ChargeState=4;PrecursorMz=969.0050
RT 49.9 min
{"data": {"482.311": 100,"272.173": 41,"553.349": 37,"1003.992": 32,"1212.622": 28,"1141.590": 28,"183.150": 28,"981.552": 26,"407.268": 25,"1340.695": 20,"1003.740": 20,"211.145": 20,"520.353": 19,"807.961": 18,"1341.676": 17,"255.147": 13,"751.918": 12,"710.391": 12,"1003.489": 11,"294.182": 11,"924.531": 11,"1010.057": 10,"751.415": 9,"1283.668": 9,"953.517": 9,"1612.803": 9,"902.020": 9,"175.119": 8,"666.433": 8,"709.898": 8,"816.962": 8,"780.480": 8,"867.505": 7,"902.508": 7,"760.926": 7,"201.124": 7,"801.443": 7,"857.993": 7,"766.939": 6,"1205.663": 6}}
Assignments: 175.119: y(1)+; 183.150: a(2)+; 201.124: int(TV); 211.145: b(2)+; 255.147: y(2)-NH3+; 272.173: y(2)+; 294.182: int(PPV); 407.268: b(4)+; 482.311: y(4)+; 520.353: b(5)+; 553.349: y(5)+; 666.433: y(6)+; 780.480: y(7)+; 807.961: b(16)-H2O++; 816.962: b(16)++; 857.993: b(17)-NH3++; 867.505: y(8)+; 902.020: b(18)++; 924.531: y(9)+; 981.552: y(10)+; 1010.057: b(20)++; 1141.590: y(11)+; 1205.663: b(11)+; 1212.622: y(12)+; 1283.668: y(13)+; 1612.803: y(18)+
Proposed peptides:
1. LPPVLPGRPYDLAAATVATDLESGGAGAAC[+57.0215]GGSNLAPLPR: high, 99%
Monoisotopic mass: 3871.9891 Da | Cleavages seen: 20 of 39 | Organism: Homo sapiens | Precursor neutral mass: 3871.991 Da

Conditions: This one is from Homo sapiens. Sample conditions: material: BCL6 immunocomplex gel band; extract: BCL6 immunoprecipitation, in-gel trypsin digest; treatment: bait: BCL6. Cleavage enzyme: trypsin. Instrument: Orbitrap Fusion Lumos (fragmentation by HCD).